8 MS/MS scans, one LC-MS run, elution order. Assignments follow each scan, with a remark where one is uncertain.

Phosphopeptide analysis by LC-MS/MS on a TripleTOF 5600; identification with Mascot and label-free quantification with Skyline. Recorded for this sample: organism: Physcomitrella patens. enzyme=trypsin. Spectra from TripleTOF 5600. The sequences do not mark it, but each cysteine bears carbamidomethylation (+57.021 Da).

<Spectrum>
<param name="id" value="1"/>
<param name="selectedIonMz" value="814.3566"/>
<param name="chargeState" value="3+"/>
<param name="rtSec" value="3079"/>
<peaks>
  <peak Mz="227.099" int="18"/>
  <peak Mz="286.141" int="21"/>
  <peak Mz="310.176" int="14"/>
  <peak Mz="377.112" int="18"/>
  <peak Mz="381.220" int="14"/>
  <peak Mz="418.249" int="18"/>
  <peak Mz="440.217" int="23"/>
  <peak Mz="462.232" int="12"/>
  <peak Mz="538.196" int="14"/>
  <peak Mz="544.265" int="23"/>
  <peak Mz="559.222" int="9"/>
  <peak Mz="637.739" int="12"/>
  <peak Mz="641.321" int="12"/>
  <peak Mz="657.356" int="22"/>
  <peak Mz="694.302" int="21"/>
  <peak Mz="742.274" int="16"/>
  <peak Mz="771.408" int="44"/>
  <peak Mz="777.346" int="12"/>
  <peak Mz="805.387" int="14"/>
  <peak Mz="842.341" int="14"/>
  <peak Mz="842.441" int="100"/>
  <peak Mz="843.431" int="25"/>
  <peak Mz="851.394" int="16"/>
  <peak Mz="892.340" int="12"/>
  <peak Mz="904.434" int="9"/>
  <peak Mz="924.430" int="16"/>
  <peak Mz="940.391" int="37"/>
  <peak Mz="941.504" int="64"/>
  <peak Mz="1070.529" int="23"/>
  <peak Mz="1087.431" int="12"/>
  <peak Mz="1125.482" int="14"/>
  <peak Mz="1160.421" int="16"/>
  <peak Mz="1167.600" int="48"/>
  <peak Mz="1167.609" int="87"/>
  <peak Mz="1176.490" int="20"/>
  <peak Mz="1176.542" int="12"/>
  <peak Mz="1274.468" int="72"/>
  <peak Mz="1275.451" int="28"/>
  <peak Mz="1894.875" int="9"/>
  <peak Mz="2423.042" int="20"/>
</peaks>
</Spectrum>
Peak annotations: 310.176 -> y2 +YK, 381.220 -> y3 +A, 657.356 -> y5 +IY, 771.408 -> y6 +N, 842.441 -> y7 +A, 941.504 -> y8 +V, 1167.600 -> y10 +PE, 641.321 -> y11(2+) +N, 286.141 -> b3 +GDI, 1160.421 -> b10, 1274.468 -> b11 +N, 637.739 -> b11(2+), 904.434 -> y16-98(2+), 1894.875 -> y17-98, 1176.490 -> b11-98, 742.274 -> b13-17(2+), 940.391 -> b17-18(2+), 440.217 -> internal-NPEV, 462.232 -> internal-ANIY
Match: GDIYSDS[Phospho]RADNPEVANIYAYK
Confidence in the match: fairly high, 90%
Other possibilities: GDIYS[Phospho]DSRADNPEVANIYAYK - very low, 10%
Explained intensity: 57%; Precursor neutral mass: 2440.048 Da

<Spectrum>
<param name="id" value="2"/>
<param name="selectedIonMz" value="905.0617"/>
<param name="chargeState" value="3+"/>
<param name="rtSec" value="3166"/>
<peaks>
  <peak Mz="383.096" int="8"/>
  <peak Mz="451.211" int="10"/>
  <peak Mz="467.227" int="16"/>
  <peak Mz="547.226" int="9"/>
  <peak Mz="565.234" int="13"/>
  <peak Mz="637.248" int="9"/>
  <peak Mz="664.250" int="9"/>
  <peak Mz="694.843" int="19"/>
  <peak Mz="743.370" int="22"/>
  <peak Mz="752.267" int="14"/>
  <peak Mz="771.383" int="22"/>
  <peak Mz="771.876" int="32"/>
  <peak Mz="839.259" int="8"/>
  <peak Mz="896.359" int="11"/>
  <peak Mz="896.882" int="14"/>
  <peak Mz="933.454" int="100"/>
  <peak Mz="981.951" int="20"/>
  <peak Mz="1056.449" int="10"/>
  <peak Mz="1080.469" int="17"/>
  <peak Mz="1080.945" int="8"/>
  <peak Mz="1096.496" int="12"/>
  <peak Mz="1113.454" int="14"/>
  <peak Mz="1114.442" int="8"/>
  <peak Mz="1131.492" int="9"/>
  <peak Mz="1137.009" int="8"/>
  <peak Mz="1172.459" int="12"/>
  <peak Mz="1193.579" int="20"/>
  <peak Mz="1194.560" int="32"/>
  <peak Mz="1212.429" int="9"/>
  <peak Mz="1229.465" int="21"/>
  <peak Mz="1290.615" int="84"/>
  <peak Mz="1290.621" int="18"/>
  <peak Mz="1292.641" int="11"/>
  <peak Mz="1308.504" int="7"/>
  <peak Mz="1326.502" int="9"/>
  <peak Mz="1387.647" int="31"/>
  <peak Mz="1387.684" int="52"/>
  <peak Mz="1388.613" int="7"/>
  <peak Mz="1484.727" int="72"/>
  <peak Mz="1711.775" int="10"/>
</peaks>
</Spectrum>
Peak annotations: 933.454 -> y9, 467.227 -> y9(2+), 1096.496 -> y10 +Y, 1193.579 -> y11 +P, 1290.621 -> y12 +P, 1387.684 -> y13 +P, 1484.727 -> y14 +P, 771.383 -> y15(2+) +G, 383.096 -> b4, 752.267 -> b8, 1229.465 -> b13, 1326.502 -> b14 +P, 1131.492 -> b13-98, 1212.429 -> b13-17, 1308.504 -> b14-18
Match: GASS[Phospho]PSNASEGFGPPPPYPGSDESTLK
Confidence in the match: medium, 70%
Other possibilities: GAS[Phospho]SPSNASEGFGPPPPYPGSDESTLK - very low, 15%
Precursor neutral mass: 2712.163 Da

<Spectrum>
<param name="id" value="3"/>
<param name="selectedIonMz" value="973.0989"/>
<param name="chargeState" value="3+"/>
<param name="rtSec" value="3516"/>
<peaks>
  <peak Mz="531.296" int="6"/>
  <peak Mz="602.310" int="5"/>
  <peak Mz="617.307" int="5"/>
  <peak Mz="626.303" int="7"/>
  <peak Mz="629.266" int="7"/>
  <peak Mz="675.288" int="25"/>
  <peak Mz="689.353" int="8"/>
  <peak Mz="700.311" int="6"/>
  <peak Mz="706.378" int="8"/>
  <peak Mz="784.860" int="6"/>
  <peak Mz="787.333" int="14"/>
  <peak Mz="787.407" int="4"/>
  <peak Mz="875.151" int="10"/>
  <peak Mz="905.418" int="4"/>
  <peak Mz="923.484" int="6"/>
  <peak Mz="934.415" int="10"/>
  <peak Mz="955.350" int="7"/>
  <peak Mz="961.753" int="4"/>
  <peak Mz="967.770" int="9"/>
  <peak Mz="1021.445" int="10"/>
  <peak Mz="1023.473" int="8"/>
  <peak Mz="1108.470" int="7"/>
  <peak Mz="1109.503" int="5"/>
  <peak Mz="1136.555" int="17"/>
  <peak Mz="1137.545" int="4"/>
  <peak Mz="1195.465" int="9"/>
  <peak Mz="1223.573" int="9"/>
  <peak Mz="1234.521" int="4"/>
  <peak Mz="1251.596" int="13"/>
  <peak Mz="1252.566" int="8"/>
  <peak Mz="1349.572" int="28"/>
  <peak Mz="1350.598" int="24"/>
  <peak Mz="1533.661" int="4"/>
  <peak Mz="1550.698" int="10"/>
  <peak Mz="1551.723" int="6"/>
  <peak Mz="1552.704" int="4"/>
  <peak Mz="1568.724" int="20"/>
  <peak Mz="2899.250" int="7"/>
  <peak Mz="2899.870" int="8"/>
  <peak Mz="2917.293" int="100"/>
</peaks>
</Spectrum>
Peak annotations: 629.266 -> y5, 700.311 -> y6 +A, 787.333 -> y7 +S, 934.415 -> y8 +F, 1021.445 -> y9 +S, 1108.470 -> y10 +S, 1349.572 -> y13 +PGS, 675.288 -> y13(2+), 706.378 -> b6, 1023.473 -> b9 +SDD, 1136.555 -> b10 +L, 1223.573 -> b11 +S, 1568.724 -> b15, 784.860 -> b15(2+), 905.418 -> b18(2+) +PGS, 1109.503 -> b22(2+), 531.296 -> y5-98, 1234.521 -> y12-18, 1251.596 -> y13-98, 626.303 -> y13-98(2+), 689.353 -> b6-17, 1350.598 -> b13-17, 1550.698 -> b15-18, 1551.723 -> b15-17, 2917.293 -> precursor
Match: EHLLNVSDDLSGSSNPGSSSFSASSS[Phospho]LR
Confidence in the match: very low, 30%
Other possibilities: EHLLNVSDDLSGSSNPGSSSFSASS[Phospho]SLR - very low, 30%; EHLLNVSDDLSGSSNPGSSSFSAS[Phospho]SSLR - very low, 30%
Precursor neutral mass: 2916.275 Da

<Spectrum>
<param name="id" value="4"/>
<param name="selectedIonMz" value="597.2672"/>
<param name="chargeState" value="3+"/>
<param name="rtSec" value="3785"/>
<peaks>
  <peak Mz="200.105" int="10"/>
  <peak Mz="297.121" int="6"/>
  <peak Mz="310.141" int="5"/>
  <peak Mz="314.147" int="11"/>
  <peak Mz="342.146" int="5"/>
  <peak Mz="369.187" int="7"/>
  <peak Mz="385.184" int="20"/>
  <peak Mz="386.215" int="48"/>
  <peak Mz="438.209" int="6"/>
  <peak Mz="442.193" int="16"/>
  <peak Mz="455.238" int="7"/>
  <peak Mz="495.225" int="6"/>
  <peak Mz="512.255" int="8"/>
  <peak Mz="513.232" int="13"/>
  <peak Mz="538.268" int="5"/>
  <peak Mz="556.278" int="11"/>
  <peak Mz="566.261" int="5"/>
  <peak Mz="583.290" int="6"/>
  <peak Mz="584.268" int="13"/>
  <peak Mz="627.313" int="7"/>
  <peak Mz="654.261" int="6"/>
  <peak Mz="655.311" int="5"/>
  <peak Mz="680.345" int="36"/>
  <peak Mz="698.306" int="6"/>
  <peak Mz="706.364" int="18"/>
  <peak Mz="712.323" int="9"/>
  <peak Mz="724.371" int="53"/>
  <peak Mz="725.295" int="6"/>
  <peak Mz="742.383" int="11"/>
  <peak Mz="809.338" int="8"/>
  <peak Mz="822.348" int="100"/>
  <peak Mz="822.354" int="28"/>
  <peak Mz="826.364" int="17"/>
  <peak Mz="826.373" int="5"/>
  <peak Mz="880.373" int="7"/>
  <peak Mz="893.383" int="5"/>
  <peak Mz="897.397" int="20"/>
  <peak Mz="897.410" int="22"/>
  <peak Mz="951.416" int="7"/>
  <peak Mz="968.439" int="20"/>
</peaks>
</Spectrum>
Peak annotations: 386.215 -> y4, 654.261 -> y6 +TS[Phospho], 725.295 -> y7 +A, 822.348 -> y8 +P, 893.383 -> y9 +A, 200.105 -> b2 +AQ, 314.147 -> b3 +N, 385.184 -> b4 +A, 583.290 -> b6 +PT, 712.323 -> b7 +E, 826.373 -> b8 +N, 897.410 -> b9 +A, 968.439 -> b10 +A, 369.187 -> y4-17, 455.238 -> y5-98, 556.278 -> y6-98, 627.313 -> y7-98, 724.371 -> y8-98, 297.121 -> b3-17, 566.261 -> b6-17, 809.338 -> b8-17, 880.373 -> b9-17, 951.416 -> b10-17, 442.193 -> internal-PTEN, 513.232 -> internal-PTENA, 584.268 -> internal-PTENAA
Match: AQNAPTENAAPATS[Phospho]PGGR
Confidence in the match: fairly high, 95%
Explained intensity: 71%; Precursor neutral mass: 1788.780 Da

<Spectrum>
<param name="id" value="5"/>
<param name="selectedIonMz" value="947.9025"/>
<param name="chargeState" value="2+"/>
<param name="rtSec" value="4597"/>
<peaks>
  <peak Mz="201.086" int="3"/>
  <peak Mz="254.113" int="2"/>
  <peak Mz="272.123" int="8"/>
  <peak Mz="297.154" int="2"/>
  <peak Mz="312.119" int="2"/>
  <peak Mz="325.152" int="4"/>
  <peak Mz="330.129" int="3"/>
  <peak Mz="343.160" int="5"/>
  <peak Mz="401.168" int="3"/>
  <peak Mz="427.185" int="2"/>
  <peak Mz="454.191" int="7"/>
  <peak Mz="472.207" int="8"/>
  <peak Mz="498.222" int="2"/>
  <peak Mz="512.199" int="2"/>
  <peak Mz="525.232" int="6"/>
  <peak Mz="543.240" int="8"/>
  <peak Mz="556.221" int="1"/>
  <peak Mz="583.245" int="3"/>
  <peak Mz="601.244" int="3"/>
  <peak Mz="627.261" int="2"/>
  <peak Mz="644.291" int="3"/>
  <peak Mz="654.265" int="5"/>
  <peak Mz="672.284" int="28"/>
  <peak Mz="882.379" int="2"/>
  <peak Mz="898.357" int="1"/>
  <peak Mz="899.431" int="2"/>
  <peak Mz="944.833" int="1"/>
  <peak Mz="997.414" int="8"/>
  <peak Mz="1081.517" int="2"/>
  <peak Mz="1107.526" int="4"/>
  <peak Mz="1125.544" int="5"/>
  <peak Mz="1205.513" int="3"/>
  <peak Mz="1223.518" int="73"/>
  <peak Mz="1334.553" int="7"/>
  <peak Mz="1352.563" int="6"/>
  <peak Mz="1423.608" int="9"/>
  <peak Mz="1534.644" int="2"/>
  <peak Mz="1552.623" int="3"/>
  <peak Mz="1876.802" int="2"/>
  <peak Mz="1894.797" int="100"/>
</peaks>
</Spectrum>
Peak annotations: 583.245 -> y5, 997.414 -> y9, 1223.518 -> y11 +PE, 1352.563 -> y12 +E, 1423.608 -> y13 +A, 1552.623 -> y14 +E, 201.086 -> b2 +EA, 272.123 -> b3 +A, 343.160 -> b4 +A, 472.207 -> b5 +E, 543.240 -> b6 +A, 672.284 -> b7 +E, 899.431 -> y9-98, 1125.544 -> y11-98, 1205.513 -> y11-18, 1334.553 -> y12-18, 1534.644 -> y14-18, 254.113 -> b3-18, 325.152 -> b4-18, 454.191 -> b5-18, 525.232 -> b6-18, 654.265 -> b7-18, 644.291 -> a7, 1894.797 -> precursor, 312.119 -> internal-EAE-18, 330.129 -> internal-EAE, 401.168 -> internal-AEAE, 427.185 -> internal-EAEP
Match: EAAAEAEPEPTTDATS[Phospho]PK
Confidence in the match: medium, 80%
Other possibilities: EAAAEAEPEPTTDAT[Phospho]SPK - very low, 10%
Precursor neutral mass: 1893.790 Da

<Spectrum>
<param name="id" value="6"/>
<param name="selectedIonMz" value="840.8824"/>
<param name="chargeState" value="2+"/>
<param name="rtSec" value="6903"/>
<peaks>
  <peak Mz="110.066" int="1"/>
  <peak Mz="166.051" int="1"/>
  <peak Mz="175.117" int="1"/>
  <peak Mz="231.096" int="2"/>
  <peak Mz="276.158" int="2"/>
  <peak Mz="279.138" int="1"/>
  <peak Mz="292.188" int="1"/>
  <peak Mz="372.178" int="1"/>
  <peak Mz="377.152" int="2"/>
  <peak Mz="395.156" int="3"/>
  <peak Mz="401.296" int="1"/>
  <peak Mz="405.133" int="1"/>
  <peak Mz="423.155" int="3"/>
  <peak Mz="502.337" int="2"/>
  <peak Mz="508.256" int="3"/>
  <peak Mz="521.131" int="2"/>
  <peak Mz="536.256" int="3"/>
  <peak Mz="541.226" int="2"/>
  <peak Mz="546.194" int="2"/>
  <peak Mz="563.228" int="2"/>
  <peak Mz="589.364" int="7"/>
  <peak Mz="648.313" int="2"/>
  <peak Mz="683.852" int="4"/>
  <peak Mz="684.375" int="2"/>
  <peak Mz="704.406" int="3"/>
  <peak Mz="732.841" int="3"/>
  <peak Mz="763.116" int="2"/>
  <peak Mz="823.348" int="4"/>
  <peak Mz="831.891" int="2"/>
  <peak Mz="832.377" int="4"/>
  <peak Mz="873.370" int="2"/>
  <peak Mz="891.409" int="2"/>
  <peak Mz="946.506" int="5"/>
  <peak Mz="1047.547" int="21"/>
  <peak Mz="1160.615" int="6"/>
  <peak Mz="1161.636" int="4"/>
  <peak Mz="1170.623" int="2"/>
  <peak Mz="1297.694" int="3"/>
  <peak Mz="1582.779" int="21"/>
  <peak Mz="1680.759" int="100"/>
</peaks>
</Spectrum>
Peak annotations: 175.117 -> y1 +R, 502.337 -> y4 +TLL, 589.364 -> y5 +S, 704.406 -> y6 +D, 946.506 -> y8 +NQ, 1047.547 -> y9 +T, 1160.615 -> y10 +I, 1297.694 -> y11 +H, 732.841 -> y12(2+) +S[Phospho], 521.131 -> b4, 683.852 -> y12-98(2+), 423.155 -> b4-98, 536.256 -> b5-98, 541.226 -> b10-98(2+), 831.891 -> precursor-18(2+), 832.377 -> precursor-17(2+), 1680.759 -> precursor
Match: TDS[Phospho]HITNQDSTLLR
Confidence in the match: fairly high, 85%
Other possibilities: T[Phospho]DSHITNQDSTLLR - very low, 10%
Explained intensity: 73%; Precursor neutral mass: 1679.750 Da

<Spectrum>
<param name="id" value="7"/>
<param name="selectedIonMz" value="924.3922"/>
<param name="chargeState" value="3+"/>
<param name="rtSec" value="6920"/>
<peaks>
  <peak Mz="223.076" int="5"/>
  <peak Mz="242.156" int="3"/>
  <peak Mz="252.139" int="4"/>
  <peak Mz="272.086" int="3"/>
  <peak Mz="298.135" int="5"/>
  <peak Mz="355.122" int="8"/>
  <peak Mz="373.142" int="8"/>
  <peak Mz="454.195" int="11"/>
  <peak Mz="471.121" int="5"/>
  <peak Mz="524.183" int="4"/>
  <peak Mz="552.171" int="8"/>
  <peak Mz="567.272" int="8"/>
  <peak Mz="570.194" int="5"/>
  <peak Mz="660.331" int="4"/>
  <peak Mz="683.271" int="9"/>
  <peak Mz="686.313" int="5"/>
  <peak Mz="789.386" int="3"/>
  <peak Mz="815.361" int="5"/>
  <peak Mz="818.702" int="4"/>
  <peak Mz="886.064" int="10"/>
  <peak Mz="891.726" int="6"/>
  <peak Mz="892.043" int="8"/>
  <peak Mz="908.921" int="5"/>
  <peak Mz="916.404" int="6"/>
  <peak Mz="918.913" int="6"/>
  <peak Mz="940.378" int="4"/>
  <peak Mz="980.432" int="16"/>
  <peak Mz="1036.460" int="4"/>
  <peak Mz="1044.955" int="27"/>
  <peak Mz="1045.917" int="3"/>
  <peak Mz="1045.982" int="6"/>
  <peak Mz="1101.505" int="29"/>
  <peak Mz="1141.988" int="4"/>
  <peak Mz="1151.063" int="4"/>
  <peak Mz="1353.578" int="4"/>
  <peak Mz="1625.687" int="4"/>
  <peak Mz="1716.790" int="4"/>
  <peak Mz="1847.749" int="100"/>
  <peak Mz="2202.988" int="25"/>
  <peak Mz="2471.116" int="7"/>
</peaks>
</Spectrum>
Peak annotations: 660.331 -> y6, 789.386 -> y7 +E, 815.361 -> y14(2+), 1716.790 -> y15 +S, 916.404 -> y16(2+) +D, 980.432 -> y17(2+) +Q, 1044.955 -> y18(2+) +E, 1101.505 -> y19(2+) +I, 471.121 -> b4, 570.194 -> b5 +V, 683.271 -> b6 +I, 940.378 -> b8 +EQ, 1036.460 -> y18-17(2+), 2471.116 -> y22-18, 272.086 -> b3-98, 373.142 -> b4-98, 552.171 -> b5-18, 891.726 -> precursor-98(3+)
Match: DS[Phospho]STVIEQDSEERPAEEEGNQVDK
Confidence in the match: low, 45%
Other possibilities: DSS[Phospho]TVIEQDSEERPAEEEGNQVDK - low, 40%
Precursor neutral mass: 2770.155 Da

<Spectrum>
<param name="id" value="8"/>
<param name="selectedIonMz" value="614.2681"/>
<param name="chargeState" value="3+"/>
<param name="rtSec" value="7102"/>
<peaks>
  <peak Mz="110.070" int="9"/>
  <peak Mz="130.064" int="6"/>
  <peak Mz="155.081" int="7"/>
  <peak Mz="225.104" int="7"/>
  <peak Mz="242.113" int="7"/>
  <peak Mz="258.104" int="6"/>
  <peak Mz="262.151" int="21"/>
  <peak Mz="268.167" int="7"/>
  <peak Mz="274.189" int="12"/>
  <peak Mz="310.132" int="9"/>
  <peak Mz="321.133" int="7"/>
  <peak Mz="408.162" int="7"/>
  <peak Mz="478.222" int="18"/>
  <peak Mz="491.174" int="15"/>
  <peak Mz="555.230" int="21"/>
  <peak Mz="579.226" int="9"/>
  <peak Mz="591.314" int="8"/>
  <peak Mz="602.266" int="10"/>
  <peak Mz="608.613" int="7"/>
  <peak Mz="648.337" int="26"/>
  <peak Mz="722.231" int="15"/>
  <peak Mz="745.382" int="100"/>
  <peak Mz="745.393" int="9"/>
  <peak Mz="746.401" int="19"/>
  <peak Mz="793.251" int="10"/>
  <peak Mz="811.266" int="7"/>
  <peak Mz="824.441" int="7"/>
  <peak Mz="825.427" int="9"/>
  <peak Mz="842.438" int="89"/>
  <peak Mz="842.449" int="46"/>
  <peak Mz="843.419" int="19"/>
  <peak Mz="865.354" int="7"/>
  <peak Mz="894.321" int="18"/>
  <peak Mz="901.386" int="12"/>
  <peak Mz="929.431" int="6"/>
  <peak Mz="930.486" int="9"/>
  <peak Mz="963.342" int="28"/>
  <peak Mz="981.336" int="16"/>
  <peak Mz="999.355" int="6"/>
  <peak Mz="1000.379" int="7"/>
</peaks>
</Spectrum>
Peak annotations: 262.151 -> y2 +SR, 478.222 -> y4 +SE, 591.314 -> y5 +L, 648.337 -> y6 +G, 745.382 -> y7 +P, 842.438 -> y8 +P, 811.266 -> b7, 999.355 -> b9 +TS, 824.441 -> y8-18, 825.427 -> y8-17, 321.133 -> b3-18, 408.162 -> b4-98, 555.230 -> b5-98, 722.231 -> b6-18, 793.251 -> b7-18, 894.321 -> b8-18, 901.386 -> b9-98, 981.336 -> b9-18, 491.174 -> b9-18(2+), 155.081 -> internal-PG, 268.167 -> internal-PGL, 110.070 -> imm. H
Match: HSNS[Phospho]FSATSPPGLSESR
Confidence in the match: low, 60%
Other possibilities: HS[Phospho]NSFSATSPPGLSESR - very low, 30%; HSNSFS[Phospho]ATSPPGLSESR - very low, 5%
Precursor neutral mass: 1839.782 Da